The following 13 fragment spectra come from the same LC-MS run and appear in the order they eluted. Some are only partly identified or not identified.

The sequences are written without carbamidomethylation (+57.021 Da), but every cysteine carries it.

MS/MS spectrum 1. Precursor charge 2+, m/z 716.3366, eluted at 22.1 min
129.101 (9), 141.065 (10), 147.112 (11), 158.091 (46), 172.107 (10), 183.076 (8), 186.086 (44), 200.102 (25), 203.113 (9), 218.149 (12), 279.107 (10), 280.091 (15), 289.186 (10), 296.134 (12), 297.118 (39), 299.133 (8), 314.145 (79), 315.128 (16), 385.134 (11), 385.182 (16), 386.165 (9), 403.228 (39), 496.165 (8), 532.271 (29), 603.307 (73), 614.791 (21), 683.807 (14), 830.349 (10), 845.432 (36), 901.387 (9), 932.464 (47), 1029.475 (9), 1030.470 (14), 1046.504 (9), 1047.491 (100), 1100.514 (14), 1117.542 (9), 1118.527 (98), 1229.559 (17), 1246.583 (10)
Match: NAQAN(+0.98)SEIAENAAK
How sure: 99%
Alternative assignments: nothing close
Modified residues: deamidation on N5
Calculated mass: 1430.6638 Da
Matched intensity: 87%
Cleavages seen: 11 of 13
Taxon: Flavobacterium johnsoniae
Identified fragments: y10 = 1047.49; y11 = 1118.53; b3 = 314.15; y6 = 603.31; y9 = 932.46; a2 = 158.09; b2 = 186.09; y4 = 403.23; b3-NH3 = 297.12; y8 = 845.43; y5 = 532.27; internal AQ = 200.10; y12-H2O++ = 614.79; y12-NH3 = 1229.56; internal QAN(+0.98) = 315.13; b4 = 385.18; y11-H2O = 1100.51; y10-NH3 = 1030.47; y2 = 218.15; b3-H2O = 296.13; y1 = 147.11; y12 = 1246.58; y3 = 289.19; internal AQ-CO = 172.11; y10-H2O = 1029.48; y1-H2O = 129.10; internal AQAN(+0.98) = 386.17

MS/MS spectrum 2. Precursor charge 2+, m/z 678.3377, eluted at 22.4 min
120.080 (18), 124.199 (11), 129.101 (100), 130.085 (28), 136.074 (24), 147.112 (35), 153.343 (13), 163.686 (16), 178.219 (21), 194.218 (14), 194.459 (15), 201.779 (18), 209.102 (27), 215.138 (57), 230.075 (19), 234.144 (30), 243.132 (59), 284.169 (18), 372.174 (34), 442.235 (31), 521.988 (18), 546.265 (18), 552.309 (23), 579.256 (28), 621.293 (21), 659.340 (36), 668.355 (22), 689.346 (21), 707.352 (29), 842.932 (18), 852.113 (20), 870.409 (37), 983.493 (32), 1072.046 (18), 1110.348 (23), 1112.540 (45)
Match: IEELYKSEESK with an M+1 precursor
How sure: 99%
Alternative assignments: nothing close
Modified residues: none
Calculated mass: 1353.6664 Da
Matched intensity: 58%
Cleavages seen: 8 of 10
Taxon: Flavobacterium johnsoniae
Identified fragments: y1-H2O = 129.10; b2 = 243.13; a2 = 215.14; y9 = 1112.54; y7 = 870.41; y1 = 147.11; b3 = 372.17; y8 = 983.49; y2 = 234.14; y6 = 707.35; y1-NH3 = 130.09; y5 = 579.26; Y immonium = 136.07; y10++ = 621.29; y6-H2O = 689.35

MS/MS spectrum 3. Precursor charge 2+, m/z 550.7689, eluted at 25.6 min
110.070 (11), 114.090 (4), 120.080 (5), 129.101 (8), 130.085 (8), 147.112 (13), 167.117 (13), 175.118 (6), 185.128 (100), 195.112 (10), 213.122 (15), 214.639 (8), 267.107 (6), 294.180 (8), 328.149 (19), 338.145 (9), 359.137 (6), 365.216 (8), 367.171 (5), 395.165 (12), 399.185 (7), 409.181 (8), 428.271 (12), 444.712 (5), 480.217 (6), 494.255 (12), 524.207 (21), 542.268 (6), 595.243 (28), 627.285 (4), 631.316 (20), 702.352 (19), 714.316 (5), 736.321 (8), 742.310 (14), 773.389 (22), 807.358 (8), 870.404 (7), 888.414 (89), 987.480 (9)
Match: (+42.01)-AVDAAHEAFK
How sure: 80%
Alternative assignments: nothing close
Identified fragments: a2 = 185.13; y8 = 888.41; y7 = 773.39; y5 = 631.32; b3 = 328.15; y6 = 702.35; b2 = 213.12; y1 = 147.11; y4 = 494.26; internal DAAH = 395.17; H immonium = 110.07; b2-H2O = 195.11; internal AHE = 338.15; y9 = 987.48; b8 = 807.36; y1-H2O = 129.10; internal AAHE = 409.18; y1-NH3 = 130.09; y2 = 294.18; y3 = 365.22; b7 = 736.32; b4 = 399.19; y8-H2O = 870.40; internal HE = 267.11; F immonium = 120.08; y8++ = 444.71

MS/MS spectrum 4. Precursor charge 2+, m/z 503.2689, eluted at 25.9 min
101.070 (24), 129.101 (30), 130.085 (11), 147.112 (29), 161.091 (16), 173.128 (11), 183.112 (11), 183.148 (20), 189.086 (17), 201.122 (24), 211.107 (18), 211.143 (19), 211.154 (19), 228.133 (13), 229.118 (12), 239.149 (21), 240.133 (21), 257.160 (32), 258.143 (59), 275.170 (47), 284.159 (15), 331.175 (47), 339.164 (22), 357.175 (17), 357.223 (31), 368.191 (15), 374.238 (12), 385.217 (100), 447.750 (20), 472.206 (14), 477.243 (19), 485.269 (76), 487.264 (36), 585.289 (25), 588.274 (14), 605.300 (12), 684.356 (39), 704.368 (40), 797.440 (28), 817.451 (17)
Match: TSIVQGAW(+15.99)K
How sure: 75%
Alternative assignments: nothing close
Identified fragments: y2-H2O = 331.18; y6 = 704.37; y1-H2O = 129.10; y1 = 147.11; Q immonium = 101.07; y4 = 477.24; y7 = 817.45; b2 = 189.09; a2 = 161.09; b3-H2O = 284.16; y5-NH3 = 588.27; y5 = 605.30; y1-NH3 = 130.09

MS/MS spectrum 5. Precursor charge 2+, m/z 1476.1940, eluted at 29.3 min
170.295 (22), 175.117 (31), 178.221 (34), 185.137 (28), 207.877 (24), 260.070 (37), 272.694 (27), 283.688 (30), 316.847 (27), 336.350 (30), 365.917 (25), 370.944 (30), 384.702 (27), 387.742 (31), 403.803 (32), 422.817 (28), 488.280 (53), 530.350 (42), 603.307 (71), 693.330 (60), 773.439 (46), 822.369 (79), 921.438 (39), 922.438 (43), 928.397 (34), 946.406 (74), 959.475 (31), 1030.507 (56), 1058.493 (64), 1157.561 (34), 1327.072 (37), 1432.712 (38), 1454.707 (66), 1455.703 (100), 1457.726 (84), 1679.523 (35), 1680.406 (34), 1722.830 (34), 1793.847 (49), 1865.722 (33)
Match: LQEQGHEVHVAYQTSGNIAVADDEALR with an M+1 precursor
How sure: 90%
Alternative assignments: nothing close
Modified residues: none
Calculated mass: 2949.4217 Da
Matched intensity: 38%
Cleavages seen: 10 of 26
Taxon: Flavobacterium johnsoniae
Identified fragments: b7 = 822.37; y5 = 603.31; b9 = 1058.49; b6 = 693.33; a9 = 1030.51; y4 = 488.28; y17 = 1793.85; b8 M+1 = 922.44; b8 = 921.44; y16 = 1722.83; b10 = 1157.56; y9 = 959.48; y1 = 175.12

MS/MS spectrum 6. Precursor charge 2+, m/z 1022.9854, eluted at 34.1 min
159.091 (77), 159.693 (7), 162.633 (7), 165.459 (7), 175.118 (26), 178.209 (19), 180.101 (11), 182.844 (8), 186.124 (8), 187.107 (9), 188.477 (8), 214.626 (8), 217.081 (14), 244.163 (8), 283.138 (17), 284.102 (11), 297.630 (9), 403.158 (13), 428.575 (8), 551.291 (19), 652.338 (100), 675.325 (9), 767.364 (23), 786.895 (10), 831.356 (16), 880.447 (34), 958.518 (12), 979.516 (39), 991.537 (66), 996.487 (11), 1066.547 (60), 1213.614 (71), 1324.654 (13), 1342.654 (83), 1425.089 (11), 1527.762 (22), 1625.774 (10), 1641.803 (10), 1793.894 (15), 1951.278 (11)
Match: SEWNGKEFSVIDTGGYVR with an M+1 precursor
How sure: 99%
Alternative assignments: nothing close
Modified residues: none
Calculated mass: 2042.9698 Da
Matched intensity: 69%
Cleavages seen: 12 of 17
Taxon: Flavobacterium johnsoniae
Identified fragments: y6 = 652.34; y12 = 1342.65; W immonium = 159.09; y11 = 1213.61; y10 = 1066.55; y9 = 979.52; y8 = 880.45; y1 = 175.12; y7 = 767.36; y14 = 1527.76; y5 = 551.29; b7 = 831.36; b2 = 217.08; y12-H2O = 1324.65; b3 = 403.16; y15 = 1641.80; internal SV = 187.11; internal GK = 186.12

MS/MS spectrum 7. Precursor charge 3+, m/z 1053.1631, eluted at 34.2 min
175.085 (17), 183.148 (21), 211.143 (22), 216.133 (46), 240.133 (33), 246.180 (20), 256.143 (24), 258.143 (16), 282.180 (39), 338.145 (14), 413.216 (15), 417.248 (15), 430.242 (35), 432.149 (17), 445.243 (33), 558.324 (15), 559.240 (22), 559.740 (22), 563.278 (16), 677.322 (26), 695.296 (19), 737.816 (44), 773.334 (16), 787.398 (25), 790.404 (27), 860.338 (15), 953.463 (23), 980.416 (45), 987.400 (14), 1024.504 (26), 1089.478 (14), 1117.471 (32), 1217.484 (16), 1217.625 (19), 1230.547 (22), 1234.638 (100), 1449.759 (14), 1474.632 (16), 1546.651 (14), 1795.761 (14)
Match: KETEYEAEHIEDAYSKPLAYINDW(+15.99)VK
How sure: 75%
Alternative assignments: nothing close
Identified fragments: y10 = 1234.64; internal SK = 216.13; b8 = 980.42; b12++ = 737.82; internal PLA = 282.18; y3-H2O = 430.24; b2-H2O = 240.13; internal PLAY = 445.24; b9 = 1117.47; y6 = 790.40; y8 = 1024.50; y5 = 677.32; y7 = 953.46; b9++ M+1 = 559.74; b9++ = 559.24; internal PL = 211.14; b10 = 1230.55; internal PL-CO = 183.15; y2 = 246.18; internal NDW(+15.99) = 432.15; b13++ = 773.33; y4 = 563.28; b12 = 1474.63; b2 = 258.14; internal PLAYI = 558.32; internal AEH = 338.15; b15 = 1795.76; a9 = 1089.48; y12 = 1449.76

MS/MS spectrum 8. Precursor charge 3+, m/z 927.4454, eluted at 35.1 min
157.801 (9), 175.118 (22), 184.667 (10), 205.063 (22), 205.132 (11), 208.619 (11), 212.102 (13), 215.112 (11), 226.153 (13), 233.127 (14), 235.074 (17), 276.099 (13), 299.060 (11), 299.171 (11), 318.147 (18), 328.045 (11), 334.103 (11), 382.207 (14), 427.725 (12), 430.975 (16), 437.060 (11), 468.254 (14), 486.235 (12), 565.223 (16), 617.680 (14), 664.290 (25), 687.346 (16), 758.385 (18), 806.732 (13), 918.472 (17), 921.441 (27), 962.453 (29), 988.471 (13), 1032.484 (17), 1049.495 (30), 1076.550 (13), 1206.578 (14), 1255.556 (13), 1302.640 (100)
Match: AM(+31.99)SDKVIGQIM(+15.99)QQPGVQYAYTTFR
How sure: 40%
Alternative assignments: nothing close
Identified fragments: y11 = 1302.64; y8 = 1049.50; b9 = 962.45; y7 = 921.44; b6 = 664.29; y1 = 175.12; y6 = 758.39; b2 = 235.07; y8-NH3 = 1032.48; b5 = 565.22; y5 = 687.35; internal QPGV = 382.21; internal M(+15.99)Q = 276.10; internal IGQ = 299.17

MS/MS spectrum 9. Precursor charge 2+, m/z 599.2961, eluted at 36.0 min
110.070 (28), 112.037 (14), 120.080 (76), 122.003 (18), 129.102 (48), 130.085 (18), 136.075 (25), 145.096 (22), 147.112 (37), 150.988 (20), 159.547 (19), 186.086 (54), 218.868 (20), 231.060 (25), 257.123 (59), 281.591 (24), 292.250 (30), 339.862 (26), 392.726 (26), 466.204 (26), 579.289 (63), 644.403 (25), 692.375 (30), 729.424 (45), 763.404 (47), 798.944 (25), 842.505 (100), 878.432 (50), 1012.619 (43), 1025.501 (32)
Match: ATFDALLQM(+31.99)R
How sure: 85%
Alternative assignments: nothing close
Modified residues: dioxidation on M9
Calculated mass: 1196.5860 Da
Matched intensity: 32%
Cleavages seen: 6 of 9
Taxon: Flavobacterium johnsoniae
Identified fragments: F immonium = 120.08; y4 = 579.29; y7 = 878.43; y6 = 763.40; y8 = 1025.50; y5 = 692.38; y3 = 466.20; a2 = 145.10

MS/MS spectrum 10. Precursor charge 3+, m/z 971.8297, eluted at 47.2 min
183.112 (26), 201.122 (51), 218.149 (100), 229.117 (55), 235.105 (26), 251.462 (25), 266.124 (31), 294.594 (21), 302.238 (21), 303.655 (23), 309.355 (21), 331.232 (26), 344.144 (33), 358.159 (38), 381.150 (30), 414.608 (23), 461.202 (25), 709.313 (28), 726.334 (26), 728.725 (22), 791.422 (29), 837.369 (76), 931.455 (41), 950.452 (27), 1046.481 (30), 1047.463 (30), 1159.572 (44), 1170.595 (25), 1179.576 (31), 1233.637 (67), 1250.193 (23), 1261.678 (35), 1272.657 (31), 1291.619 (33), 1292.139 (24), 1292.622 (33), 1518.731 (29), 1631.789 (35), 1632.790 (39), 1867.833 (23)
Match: LDEVDHQILDMLIDNTRVPFTDIAK with an M+2 precursor
How sure: 90%
Alternative assignments: nothing close
Modified residues: none
Calculated mass: 2910.4797 Da
Matched intensity: 48%
Cleavages seen: 9 of 24
Taxon: Flavobacterium johnsoniae
Identified fragments: y2 = 218.15; b7 = 837.37; b2 = 229.12; a2 = 201.12; b14-H2O = 1632.79; b3 = 358.16; y11 = 1261.68; internal DEV = 344.14; internal HQ = 266.12; internal DHQ = 381.15; b13-NH3 = 1518.73; y7 = 791.42; b6 = 709.31; b8 = 950.45; y3 = 331.23; internal PFTD = 461.20

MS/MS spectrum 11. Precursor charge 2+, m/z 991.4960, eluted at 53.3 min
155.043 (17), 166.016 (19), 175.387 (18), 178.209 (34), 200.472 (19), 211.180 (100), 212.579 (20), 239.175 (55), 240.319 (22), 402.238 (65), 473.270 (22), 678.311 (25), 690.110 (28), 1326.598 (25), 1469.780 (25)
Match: (+26.02)-VIYAIYNDDDVLMNAVK
How sure: 40%
Alternative assignments: nothing close
Identified fragments: a2 = 211.18; b3 = 402.24; b2 = 239.18; b4 = 473.27

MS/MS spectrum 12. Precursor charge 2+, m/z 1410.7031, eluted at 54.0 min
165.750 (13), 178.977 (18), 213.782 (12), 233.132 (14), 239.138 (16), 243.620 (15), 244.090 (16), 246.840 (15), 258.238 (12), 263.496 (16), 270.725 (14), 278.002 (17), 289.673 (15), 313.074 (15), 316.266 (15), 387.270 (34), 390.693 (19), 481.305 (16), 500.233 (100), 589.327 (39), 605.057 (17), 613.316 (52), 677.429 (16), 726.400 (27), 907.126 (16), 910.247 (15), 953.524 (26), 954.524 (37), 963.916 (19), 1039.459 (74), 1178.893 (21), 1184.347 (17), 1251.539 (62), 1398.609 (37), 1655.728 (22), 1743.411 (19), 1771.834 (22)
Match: (+42.01)-LTNEILNLLVEKFPDGYDDSDVIR
How sure: 40%
Alternative assignments: nothing close
Identified fragments: b4 = 500.23; y9 = 1039.46; y11 = 1251.54; b5 = 613.32; y5 = 589.33; y12 = 1398.61; y3 = 387.27; b6 = 726.40; b8 = 953.52; b2-H2O = 239.14; internal NE = 244.09

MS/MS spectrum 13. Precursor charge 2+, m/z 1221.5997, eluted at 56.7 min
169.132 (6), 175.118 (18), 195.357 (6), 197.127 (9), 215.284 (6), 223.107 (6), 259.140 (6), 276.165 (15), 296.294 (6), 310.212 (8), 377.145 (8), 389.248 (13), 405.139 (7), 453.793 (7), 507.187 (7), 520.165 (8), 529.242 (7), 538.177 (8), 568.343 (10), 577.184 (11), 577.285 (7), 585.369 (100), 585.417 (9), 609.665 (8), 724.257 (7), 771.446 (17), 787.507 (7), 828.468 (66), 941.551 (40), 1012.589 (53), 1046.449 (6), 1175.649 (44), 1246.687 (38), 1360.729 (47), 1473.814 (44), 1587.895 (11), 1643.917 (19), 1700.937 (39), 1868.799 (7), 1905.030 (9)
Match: N(+0.98)GSYDGFGGLLNAYALGWPVITR
How sure: 90%
Alternative assignments: nothing close
Modified residues: deamidation on N1
Calculated mass: 2441.2016 Da
Matched intensity: 87%
Cleavages seen: 15 of 22
Taxon: Flavobacterium johnsoniae
Identified fragments: y5 = 585.37; y7 = 828.47; y9 = 1012.59; y12 = 1360.73; y10 = 1175.65; y13 = 1473.81; y8 = 941.55; y16 = 1700.94; y11 = 1246.69; y15 = 1643.92; y1 = 175.12; y6 = 771.45; y2 = 276.17; y3 = 389.25; b6-H2O = 577.18; y5-NH3 = 568.34; y18 = 1905.03; internal PV = 197.13; b5-H2O = 520.17; internal DGFG = 377.15; internal PVI = 310.21; b5 = 538.18; b4-H2O = 405.14; b7-H2O = 724.26; internal PV-CO = 169.13; y2-NH3 = 259.14

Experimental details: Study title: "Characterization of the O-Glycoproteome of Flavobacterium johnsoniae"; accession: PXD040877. Sample source (organism): Flavobacterium johnsoniae UW101. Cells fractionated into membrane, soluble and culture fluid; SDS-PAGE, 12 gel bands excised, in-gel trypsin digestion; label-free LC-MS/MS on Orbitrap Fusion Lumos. Experimental condition: strain: UW101; material: soluble fraction; extract: SDS-PAGE gel bands, trypsin digest. Cleavage enzyme: trypsin. The measurements were made on Orbitrap Fusion Lumos.